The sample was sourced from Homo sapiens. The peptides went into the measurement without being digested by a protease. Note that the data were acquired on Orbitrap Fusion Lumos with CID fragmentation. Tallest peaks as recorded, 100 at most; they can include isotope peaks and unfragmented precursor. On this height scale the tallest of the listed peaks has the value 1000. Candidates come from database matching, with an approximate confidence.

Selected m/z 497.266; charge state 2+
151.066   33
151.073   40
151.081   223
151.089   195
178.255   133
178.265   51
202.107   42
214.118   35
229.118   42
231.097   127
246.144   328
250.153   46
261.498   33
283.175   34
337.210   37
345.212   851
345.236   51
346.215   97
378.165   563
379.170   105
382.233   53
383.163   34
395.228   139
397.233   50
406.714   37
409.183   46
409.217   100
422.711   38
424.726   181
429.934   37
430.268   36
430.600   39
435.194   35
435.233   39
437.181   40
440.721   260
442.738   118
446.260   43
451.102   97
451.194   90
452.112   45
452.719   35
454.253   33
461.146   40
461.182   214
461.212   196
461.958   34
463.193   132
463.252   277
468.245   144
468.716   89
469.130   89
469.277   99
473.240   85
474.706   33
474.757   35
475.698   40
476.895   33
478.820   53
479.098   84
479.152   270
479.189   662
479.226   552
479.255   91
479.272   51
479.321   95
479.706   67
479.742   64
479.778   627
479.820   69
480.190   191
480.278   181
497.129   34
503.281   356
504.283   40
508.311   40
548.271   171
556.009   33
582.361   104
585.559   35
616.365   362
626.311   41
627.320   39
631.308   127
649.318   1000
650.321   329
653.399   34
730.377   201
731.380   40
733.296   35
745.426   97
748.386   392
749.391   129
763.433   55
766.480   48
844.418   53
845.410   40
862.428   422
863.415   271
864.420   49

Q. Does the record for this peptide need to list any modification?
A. Negative.

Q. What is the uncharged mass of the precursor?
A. 992.517 Da, which is the difference m/z − 1.00728 multiplied by 2.

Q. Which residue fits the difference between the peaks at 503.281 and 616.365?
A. Difference 113.084, in line with leucine or isoleucine (L/I) (residue mass 113.084).

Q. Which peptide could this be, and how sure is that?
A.
* TEFIGTVNI [99%]

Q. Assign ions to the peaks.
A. {"214.118": "int VN", "229.118": "y_2-NH3", "231.097": "b_2", "246.144": "y_2", "345.212": "y_3", "346.215": "y_3 iso1", "378.165": "b_3", "379.170": "b_3 iso1", "446.260": "y_4", "473.240": "b_4-H2O", "503.281": "y_5", "504.283": "y_5 iso1", "548.271": "b_5", "616.365": "y_6", "631.308": "b_6-H2O", "649.318": "b_6", "650.321": "b_6 iso1", "730.377": "b_7-H2O", "731.380": "b_7-H2O iso1", "745.426": "y_7-H2O", "748.386": "b_7", "749.391": "b_7 iso1", "763.433": "y_7", "844.418": "b_8-H2O", "862.428": "b_8"}

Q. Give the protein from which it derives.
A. Lipopolysaccharide-responsive and beige-like anchor protein (LRBA, P50851), residues 596 to 604.

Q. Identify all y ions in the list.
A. y2, y3, y4, y5, y6 and y7.

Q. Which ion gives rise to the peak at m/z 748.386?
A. That peak, m/z 748.386, is b_7: the first 7 residues (TEFIGTV), charge 1+.

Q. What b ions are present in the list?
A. b2, b3, b5, b6, b7 and b8.